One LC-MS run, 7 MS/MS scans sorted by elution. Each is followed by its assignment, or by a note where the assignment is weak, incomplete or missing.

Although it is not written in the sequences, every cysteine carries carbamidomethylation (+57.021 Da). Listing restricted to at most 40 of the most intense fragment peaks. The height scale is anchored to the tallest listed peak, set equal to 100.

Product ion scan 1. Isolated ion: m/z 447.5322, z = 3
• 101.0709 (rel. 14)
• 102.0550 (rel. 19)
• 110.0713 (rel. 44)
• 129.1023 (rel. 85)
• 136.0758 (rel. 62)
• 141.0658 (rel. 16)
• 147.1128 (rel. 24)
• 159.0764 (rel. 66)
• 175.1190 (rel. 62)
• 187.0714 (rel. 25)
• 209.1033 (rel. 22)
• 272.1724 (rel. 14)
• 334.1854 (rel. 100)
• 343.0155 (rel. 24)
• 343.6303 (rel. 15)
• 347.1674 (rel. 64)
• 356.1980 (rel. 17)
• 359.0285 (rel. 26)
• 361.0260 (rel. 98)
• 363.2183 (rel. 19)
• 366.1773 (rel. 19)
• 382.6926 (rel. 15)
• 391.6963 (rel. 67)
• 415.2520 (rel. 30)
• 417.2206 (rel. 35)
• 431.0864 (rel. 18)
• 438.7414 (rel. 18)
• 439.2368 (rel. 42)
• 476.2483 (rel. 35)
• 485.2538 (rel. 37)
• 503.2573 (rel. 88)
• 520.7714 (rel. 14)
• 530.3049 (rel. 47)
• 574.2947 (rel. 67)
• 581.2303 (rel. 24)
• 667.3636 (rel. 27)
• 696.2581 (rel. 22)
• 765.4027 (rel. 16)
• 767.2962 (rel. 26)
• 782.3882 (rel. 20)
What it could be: {"AHDEQN[Deamidated]AAGVGDR": 0.90, "AHDEQ[Deamidated]NAAGVGDR": 0.10}
Localization is not certain.
Mass error: -0.4 ppm
Matched intensity: 30%
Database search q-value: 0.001
Peak identities for the leading candidate: 101.07 -> immonium Q, 102.06 -> immonium E, 110.07 -> immonium H, 175.12 -> y(1), 209.10 -> b(2), 347.17 -> y(3), 503.26 -> y(5), 574.29 -> y(6), 581.23 -> b(5), 696.26 -> b(6), 767.30 -> b(7)

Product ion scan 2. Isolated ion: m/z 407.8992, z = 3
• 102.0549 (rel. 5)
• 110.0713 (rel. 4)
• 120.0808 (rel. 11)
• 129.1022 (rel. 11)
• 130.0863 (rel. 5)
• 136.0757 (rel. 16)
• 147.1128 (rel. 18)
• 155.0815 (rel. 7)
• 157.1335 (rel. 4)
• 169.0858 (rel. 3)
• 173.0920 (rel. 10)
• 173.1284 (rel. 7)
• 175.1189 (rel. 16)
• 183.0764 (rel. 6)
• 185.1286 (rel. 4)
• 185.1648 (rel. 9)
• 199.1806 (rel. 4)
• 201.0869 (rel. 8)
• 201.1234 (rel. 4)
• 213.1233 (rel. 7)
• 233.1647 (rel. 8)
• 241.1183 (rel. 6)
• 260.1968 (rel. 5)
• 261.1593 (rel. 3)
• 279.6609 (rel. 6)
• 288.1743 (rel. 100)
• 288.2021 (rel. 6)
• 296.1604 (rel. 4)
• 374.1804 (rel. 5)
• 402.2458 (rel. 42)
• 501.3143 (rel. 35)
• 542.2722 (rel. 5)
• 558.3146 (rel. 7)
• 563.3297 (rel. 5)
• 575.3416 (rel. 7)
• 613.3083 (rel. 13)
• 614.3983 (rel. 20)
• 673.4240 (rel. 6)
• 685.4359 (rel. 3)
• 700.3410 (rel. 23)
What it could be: {"YSNAIVEAVKK": 0.55, "other": 0.45}
Peak identities: 102.05 -> immonium E, 129.10 -> y(1)-H2O, 130.09 -> y(1)-NH3, 136.08 -> immonium Y, 147.11 -> y(1), 673.42 -> y(6)

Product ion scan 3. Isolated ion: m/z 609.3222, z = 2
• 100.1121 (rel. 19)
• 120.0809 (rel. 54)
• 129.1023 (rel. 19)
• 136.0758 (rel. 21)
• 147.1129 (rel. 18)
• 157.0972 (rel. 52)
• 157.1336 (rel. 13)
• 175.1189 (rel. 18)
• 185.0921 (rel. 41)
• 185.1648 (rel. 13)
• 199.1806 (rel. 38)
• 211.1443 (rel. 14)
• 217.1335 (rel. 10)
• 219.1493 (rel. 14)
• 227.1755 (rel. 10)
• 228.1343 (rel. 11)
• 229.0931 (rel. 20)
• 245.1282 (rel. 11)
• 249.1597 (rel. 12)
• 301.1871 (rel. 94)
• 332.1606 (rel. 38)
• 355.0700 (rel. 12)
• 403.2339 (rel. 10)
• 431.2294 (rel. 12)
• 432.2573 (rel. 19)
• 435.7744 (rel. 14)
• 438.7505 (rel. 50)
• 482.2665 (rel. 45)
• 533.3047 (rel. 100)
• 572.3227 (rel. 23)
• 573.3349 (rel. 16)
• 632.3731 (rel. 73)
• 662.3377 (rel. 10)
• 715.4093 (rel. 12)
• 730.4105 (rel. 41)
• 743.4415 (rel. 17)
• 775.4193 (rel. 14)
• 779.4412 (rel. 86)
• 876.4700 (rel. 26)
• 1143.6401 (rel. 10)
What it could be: {"GGNITLTEDVAK": 0.90}
Mass error: -0.1 ppm
Matched intensity: 10%
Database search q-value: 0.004
Peak identities: 129.10 -> y(1)-H2O, 147.11 -> y(1), 229.09 -> b(3), 662.34 -> y(6), 775.42 -> y(7), 876.47 -> y(8)

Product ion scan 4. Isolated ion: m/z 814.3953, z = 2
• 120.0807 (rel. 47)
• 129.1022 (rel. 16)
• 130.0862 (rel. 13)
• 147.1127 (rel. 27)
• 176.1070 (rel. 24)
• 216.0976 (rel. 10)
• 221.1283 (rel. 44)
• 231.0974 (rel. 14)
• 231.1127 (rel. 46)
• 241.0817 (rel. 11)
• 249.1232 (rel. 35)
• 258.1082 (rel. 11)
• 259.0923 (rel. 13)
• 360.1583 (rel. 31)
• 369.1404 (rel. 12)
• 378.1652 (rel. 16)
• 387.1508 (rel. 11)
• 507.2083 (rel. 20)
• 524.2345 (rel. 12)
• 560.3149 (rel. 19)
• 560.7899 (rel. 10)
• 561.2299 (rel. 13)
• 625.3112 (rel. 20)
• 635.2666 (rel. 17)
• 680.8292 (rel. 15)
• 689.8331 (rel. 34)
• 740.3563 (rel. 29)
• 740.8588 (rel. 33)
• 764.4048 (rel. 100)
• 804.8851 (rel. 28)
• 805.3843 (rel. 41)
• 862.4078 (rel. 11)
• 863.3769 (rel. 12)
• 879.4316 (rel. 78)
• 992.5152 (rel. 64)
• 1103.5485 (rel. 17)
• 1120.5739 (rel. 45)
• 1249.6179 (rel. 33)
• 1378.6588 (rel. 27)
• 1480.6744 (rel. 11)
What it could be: {"FTEEQLDGFRQEK via the M+1 peak": 0.99}
Matched intensity: 94%
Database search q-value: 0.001
Peak identities: 120.08 -> immonium F, 129.10 -> y(1)-H2O, 130.09 -> y(1)-NH3, 147.11 -> y(1), 221.13 -> a(2), 231.10 -> TE internal, 231.11 -> b(2)-H2O, 241.08 -> EE-H2O internal, 249.12 -> b(2), 258.11 -> EQ internal, 259.09 -> EE internal, 360.16 -> b(3)-H2O, 369.14 -> EEQ-H2O internal, 378.17 -> b(3), 387.15 -> EEQ internal, 507.21 -> b(4), 560.31 -> y(4), 560.79 -> y(9)++, 625.31 -> y(10)++, 635.27 -> b(5), 680.83 -> y(11)-H2O++, 689.83 -> y(11)++, 740.36 -> y(12)++, 740.86 -> y(12)++ 13C, 764.40 -> y(6), 804.89 -> p-H2O++, 805.38 -> p-NH3++, 862.41 -> y(7)-NH3, 863.38 -> b(7), 879.43 -> y(7), 992.52 -> y(8), 1103.55 -> y(9)-NH3, 1120.57 -> y(9), 1249.62 -> y(10), 1378.66 -> y(11), 1480.67 -> b(12)

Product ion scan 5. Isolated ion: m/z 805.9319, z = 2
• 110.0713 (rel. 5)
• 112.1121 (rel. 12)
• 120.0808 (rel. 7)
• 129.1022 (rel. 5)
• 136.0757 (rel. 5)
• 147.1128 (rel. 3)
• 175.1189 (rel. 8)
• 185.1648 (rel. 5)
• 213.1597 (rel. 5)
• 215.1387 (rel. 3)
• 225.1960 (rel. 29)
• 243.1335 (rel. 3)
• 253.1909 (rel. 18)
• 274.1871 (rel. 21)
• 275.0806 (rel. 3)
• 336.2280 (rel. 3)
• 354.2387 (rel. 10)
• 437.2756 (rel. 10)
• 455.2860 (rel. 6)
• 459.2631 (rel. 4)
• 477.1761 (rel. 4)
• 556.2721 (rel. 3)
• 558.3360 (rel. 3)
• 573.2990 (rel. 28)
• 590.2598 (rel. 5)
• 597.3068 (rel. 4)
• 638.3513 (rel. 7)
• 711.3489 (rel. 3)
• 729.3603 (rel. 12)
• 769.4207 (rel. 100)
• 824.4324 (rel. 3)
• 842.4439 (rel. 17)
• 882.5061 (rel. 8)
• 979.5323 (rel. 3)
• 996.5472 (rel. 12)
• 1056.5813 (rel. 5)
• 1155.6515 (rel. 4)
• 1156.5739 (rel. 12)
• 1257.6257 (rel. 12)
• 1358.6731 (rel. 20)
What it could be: {"[Delta:H(2)C(2)]-LLTTCNIPVPSDVR": 0.80, "other": 0.20}
Peak identities: 112.11 -> a(1), 175.12 -> y(1), 215.14 -> LT internal, 225.20 -> a(2), 253.19 -> b(2), 274.19 -> y(2), 275.08 -> CN internal, 336.23 -> b(3)-H2O, 354.24 -> b(3), 437.28 -> b(4)-H2O, 455.29 -> b(4), 477.18 -> TTCN internal, 556.27 -> y(5)-NH3, 573.30 -> y(5), 597.31 -> b(5)-H2O, 711.35 -> b(6)-H2O, 729.36 -> b(6), 769.42 -> y(7), 824.43 -> b(7)-H2O, 842.44 -> b(7), 882.51 -> y(8), 996.55 -> y(9), 1156.57 -> y(10), 1257.63 -> y(11), 1358.67 -> y(12)

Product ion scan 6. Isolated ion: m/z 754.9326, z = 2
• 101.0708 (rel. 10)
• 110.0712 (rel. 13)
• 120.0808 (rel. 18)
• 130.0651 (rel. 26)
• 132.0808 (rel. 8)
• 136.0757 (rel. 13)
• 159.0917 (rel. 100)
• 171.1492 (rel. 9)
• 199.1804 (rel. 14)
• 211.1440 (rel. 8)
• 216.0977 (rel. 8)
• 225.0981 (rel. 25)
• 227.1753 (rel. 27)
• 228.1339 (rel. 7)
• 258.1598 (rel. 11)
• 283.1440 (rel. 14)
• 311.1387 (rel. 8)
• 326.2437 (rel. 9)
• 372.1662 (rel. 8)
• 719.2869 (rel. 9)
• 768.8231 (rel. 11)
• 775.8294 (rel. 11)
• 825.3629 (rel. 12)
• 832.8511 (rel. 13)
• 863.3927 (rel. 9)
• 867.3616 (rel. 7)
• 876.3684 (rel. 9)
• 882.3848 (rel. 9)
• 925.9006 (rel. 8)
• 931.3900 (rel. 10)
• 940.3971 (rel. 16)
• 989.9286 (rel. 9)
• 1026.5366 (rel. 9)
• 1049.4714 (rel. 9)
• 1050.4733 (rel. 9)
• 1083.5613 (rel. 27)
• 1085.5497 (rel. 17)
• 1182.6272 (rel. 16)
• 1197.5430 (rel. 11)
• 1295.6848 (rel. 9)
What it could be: {"ILVVGGGYVGLYAAR via the M+1 peak": 0.80, "other": 0.20}
Peak identities: 136.08 -> immonium Y, 199.18 -> a(2), 227.18 -> b(2), 326.24 -> b(3), 1026.54 -> y(10), 1083.56 -> y(11), 1182.63 -> y(12)

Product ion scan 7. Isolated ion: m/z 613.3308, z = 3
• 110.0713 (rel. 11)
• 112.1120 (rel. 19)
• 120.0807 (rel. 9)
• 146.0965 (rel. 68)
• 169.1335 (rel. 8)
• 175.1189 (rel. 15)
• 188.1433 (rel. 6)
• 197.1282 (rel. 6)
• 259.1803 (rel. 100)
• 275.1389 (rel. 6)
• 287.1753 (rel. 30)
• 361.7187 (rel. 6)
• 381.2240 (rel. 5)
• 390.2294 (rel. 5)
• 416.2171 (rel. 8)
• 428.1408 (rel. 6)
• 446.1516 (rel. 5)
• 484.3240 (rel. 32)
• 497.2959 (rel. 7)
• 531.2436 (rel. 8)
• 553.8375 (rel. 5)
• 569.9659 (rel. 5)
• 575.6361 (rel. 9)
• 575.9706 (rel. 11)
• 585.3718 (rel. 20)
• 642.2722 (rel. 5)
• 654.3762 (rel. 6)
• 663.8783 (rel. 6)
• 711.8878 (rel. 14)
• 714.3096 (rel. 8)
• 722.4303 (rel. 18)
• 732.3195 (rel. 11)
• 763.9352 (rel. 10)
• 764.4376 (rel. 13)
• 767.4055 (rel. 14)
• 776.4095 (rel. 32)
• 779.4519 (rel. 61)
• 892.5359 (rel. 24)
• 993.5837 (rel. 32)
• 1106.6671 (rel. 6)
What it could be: {"[Delta:H(2)C(2)]-IFEDNSLTIGHTPLVR": 0.85, "other": 0.15}
Mass error: -1.5 ppm
Matched intensity: 76%
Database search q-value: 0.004
Peak identities: 110.07 -> immonium H, 112.11 -> a(1), 120.08 -> immonium F, 175.12 -> y(1), 259.18 -> a(2), 287.18 -> b(2), 361.72 -> y(6)++, 381.22 -> y(7)-H2O++, 390.23 -> y(7)++, 416.22 -> b(3), 446.15 -> EDNS internal, 484.32 -> y(4), 497.30 -> y(9)++, 531.24 -> b(4), 553.84 -> y(10)++, 585.37 -> y(5), 654.38 -> y(12)++, 711.89 -> y(13)++, 714.31 -> b(6)-H2O, 722.43 -> y(6), 732.32 -> b(6), 767.41 -> y(14)-H2O++, 776.41 -> y(14)++, 779.45 -> y(7), 892.54 -> y(8), 993.58 -> y(9), 1106.67 -> y(10)

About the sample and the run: For digestion, trypsin was used. Data were collected with HCD fragmentation on Orbitrap Exploris 480.